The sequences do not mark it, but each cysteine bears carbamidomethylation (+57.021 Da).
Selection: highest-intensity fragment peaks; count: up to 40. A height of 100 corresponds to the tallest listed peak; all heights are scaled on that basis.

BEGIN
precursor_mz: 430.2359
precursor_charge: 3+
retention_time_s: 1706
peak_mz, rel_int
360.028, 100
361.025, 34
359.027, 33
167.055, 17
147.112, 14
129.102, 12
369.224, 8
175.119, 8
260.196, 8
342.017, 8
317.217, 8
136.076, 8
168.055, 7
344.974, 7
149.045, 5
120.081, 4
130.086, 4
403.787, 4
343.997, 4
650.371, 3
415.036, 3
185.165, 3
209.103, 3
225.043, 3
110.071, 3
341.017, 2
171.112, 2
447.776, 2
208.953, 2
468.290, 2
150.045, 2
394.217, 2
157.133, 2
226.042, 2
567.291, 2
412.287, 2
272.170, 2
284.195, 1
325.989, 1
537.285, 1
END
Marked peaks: y1 +R = 175.12 | y2 +P = 272.17 | y3 +P = 369.22 | y4 +V = 468.29 | Imm-Y = 136.08
Candidate sequences:
  DKVDLSYVPPR [0.90]
Modifications: none
Formula: C58H93N15O18
Intensity explained: 8%
Bond coverage: 4 of 10
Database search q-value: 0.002

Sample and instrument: The peptides result from digestion with trypsin. Fragment spectra were generated by HCD and measured on Q Exactive.